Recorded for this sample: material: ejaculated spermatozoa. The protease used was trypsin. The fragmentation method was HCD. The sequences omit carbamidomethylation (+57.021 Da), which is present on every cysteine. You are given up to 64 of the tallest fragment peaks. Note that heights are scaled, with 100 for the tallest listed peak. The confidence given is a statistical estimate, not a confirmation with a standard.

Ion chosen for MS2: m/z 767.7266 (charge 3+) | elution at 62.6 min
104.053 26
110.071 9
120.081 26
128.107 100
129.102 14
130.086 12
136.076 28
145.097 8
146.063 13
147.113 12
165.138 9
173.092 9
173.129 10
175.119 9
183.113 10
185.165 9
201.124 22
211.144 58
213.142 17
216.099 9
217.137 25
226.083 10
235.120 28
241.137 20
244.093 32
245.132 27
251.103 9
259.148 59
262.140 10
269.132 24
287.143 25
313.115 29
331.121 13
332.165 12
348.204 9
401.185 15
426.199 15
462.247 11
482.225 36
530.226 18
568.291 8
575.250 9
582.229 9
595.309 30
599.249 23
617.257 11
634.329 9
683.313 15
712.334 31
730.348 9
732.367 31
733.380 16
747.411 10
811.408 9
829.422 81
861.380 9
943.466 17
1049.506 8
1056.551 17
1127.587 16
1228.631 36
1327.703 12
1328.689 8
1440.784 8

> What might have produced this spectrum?
(ac)-LMNESLMLVTALNPHIGYDK
Probability correct: 0.99

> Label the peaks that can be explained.
M immonium 104.053
H immonium 110.071
a1 128.107
y1-H2O 129.102
y1-NH3 130.086
Y immonium 136.076
internal TA-CO 145.097
y1 147.113
internal TA 173.092
internal SL-CO 173.129
internal SL-H2O 183.113
internal SL 201.124
internal NE-CO 216.099
internal LM-CO 217.137
internal NE-H2O 226.083
internal PH 235.120
internal NE 244.093
internal LM 245.132
a2 259.148
y2 262.140
b2-H2O 269.132
b2 287.143
internal SLM 332.165
internal PHI 348.204
b3 401.185
internal LNPH 462.247
y4 482.225
b4 530.226
internal PHIGY 568.291
y5 595.309
b5-H2O 599.249
b5 617.257
y17^3 634.329
internal PHIGYD 683.313
b6-H2O 712.334
b6 730.348
y6 732.367
y7-H2O 811.408
y7 829.422
b7 861.380
y8 943.466
y9 1056.551
y10 1127.587
y11 1228.631
y12 1327.703
y13 1440.784